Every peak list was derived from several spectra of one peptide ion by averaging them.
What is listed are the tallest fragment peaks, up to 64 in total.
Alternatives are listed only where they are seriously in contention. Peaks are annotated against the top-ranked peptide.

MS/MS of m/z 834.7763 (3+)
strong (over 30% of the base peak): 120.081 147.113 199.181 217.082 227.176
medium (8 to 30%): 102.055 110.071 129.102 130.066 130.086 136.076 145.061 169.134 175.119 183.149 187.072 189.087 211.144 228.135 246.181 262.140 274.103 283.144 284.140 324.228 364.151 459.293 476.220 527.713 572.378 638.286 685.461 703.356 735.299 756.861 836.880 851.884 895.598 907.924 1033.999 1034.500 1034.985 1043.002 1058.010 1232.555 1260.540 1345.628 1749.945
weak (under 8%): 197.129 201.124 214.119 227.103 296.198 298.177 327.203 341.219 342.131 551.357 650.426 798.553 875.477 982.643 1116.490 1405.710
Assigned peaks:
y1 147.113
y2 246.181
y4 459.293
y5 572.378
y6 685.461
y7 798.553
y8 895.598
y16 1749.945
y16²⁺ 875.477
b2 227.176
b9 1116.490
b11 1260.540
y1-H2O 129.102
y1-NH3 130.086
b3-H2O 296.198
a2 199.181
a11 1232.555
int(SG) 145.061
int(PL-CO) 183.149
int(SE-CO) 189.087
int(IS) 201.124
int(PL) 211.144
int(NV) 214.119
int(SE) 217.082
int(PE) 227.103
int(LN) 228.135
int(SPL) 298.177
int(PLL) 324.228
int(LNV) 327.203
int(LLN) 341.219
int(SEF) 364.151
int(PLLLN) 551.357
int(PLLLNV) 650.426
E immonium 102.055
F immonium 120.081
Y immonium 136.076
Ranked matches:
* LISEFYPEDSGLFSPLLLNVVK, carrying a sodium ion in place of a proton (+21.982 Da) at an undetermined site	0.99
Protein: Mannose-6-phosphate isomerase (manA, P00946)
Taxon: Escherichia coli

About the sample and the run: The sample material stems from Escherichia coli. The fragmentation method was HCD.